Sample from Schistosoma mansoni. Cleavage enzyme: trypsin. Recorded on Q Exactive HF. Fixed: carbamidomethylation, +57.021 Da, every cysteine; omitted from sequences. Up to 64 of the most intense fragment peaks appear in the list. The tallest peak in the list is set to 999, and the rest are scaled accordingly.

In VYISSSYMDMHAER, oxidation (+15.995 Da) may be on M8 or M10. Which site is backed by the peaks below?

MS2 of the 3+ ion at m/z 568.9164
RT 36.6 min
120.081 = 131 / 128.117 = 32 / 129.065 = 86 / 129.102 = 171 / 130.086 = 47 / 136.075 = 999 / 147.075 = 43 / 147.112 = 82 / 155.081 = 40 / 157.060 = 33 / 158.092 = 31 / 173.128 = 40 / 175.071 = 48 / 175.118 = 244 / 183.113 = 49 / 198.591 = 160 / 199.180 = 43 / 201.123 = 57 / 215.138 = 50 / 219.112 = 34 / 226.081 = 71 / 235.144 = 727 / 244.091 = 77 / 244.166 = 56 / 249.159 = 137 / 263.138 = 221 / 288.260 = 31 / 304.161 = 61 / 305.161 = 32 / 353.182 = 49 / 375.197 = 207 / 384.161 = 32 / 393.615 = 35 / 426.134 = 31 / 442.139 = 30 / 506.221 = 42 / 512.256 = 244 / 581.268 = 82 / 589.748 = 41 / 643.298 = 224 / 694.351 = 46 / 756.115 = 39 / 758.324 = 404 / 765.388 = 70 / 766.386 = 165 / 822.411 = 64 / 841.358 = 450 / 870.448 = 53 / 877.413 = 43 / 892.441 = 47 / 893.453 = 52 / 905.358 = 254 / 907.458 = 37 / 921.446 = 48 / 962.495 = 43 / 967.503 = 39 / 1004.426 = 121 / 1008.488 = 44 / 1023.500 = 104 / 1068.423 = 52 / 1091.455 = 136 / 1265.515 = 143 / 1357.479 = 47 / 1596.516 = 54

The ion evidence from y5+ at 643.298 and y6+ at 758.324 matches a modified M8 and not a modification on M10. The peptide is VYISSSYM[Oxidation]DMHAER; the site is M8.

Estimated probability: 0.99
What each peak is:
m/z 175.12: y1+
m/z 304.16: y2+
m/z 375.20: y3+
m/z 512.26: y4+
m/z 643.30: y5+
m/z 758.32: y6+
m/z 905.36: y7+
m/z 1068.42: y8+
m/z 263.14: b2+
m/z 158.09: y1-NH3+
m/z 841.36: y7-CH4SO+
m/z 1004.43: y8-CH4SO+
m/z 1091.46: y9-CH4SO+
m/z 1265.52: y11-CH4SO+
m/z 235.14: a2+
m/z 147.08: int SS-CO
m/z 157.06: int SS-H2O
m/z 173.13: int IS-CO
m/z 175.07: int SS
m/z 183.11: int IS-H2O
m/z 201.12: int IS
m/z 426.13: int YM[Oxidation]D
m/z 136.08: immonium Y